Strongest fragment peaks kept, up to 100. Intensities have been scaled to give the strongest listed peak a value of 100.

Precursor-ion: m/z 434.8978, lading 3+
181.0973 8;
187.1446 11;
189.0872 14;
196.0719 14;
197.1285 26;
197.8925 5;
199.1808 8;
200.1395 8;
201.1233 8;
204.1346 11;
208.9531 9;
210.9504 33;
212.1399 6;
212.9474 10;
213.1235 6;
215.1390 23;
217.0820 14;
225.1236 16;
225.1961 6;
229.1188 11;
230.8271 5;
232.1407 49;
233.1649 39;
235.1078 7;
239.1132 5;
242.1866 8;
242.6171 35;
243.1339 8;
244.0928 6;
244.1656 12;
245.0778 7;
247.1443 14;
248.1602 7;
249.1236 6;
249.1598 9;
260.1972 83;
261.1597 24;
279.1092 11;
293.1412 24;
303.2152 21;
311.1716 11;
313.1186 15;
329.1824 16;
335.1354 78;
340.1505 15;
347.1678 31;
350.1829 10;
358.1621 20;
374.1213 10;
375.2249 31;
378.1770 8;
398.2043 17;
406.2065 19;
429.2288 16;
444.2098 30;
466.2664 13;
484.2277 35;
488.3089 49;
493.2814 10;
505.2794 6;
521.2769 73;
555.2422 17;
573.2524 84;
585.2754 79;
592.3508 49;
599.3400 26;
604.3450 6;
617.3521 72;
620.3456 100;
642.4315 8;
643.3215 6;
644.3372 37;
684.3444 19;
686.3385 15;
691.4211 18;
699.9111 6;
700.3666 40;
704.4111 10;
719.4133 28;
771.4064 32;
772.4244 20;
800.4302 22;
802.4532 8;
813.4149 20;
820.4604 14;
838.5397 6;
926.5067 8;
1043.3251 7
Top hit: KAEDEIEIDLK, very strong
Modified residues: none; Molecular formula: C56H95N13O22; Precursor error: +0.1 ppm; Backbone bonds with an ion: 8 of 10; Organism: Saccharomyces cerevisiae; Measured neutral mass: 1301.672 Da
Peaks accounted for:
200.1395  b2
242.1866  y2-H2O
260.1972  y2
311.1716  b3-H2O
329.1824  b3
340.1505  internal DEI-H2O
358.1621  internal DEI
374.1213  internal EDE
375.2249  y3
444.2098  b4
488.3089  y4
555.2422  b5-H2O
573.2524  b5
599.3400  y5-H2O
617.3521  y5
686.3385  b6

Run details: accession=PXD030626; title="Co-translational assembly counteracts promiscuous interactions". Sample origin: Saccharomyces cerevisiae. Sample details: material: affinity pull-down eluate. The enzyme used for digestion was trypsin. The experiment used Orbitrap Fusion Lumos as its mass spectrometer. Fragment m/z values are singly charged equivalents where a charge could be assigned, and as recorded otherwise.